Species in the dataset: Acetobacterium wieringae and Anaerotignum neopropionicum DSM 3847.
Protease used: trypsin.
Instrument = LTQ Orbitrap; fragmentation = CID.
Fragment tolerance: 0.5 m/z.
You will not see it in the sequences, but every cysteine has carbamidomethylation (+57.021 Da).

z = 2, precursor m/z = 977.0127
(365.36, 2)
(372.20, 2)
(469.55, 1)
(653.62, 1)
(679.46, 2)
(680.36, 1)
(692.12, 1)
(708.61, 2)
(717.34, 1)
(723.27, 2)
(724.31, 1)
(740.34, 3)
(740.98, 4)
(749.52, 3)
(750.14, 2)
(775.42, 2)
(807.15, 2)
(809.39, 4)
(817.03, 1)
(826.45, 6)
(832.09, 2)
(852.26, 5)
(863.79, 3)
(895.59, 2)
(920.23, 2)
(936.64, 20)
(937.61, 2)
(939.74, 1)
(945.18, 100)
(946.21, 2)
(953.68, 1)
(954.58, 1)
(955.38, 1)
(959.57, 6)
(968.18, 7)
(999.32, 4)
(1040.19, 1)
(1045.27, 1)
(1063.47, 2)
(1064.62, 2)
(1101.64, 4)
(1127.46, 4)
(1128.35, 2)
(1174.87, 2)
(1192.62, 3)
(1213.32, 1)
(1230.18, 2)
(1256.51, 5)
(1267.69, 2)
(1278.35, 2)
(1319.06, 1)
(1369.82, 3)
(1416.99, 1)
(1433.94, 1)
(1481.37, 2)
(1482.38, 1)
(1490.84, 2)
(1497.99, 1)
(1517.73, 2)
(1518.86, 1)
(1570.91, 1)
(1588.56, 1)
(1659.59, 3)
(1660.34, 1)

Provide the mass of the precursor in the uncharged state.
The neutral mass is 1952.011 Da, from (m/z − 1.00728) × 2.

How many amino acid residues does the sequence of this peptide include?
Its length is 17 residues.

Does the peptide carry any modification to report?
Yes. To report: oxidation on M16.

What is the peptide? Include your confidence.
  NLLDQIEKFESSLAAM[Oxidation]K (90%)

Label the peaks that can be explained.
y_8 at 852.26; y_9 at 999.32; y_10 at 1127.46; y_11 at 1256.51; y_13++ at 749.52; b_7 at 826.45; b_9 at 1101.64; b_15 at 1659.59; y_13-H2O++ at 740.34; b_6-H2O at 679.46; b_7-NH3 at 809.39; b_8-H2O at 936.64; b_8-H2O 13C at 937.61; y_10 13C at 1128.35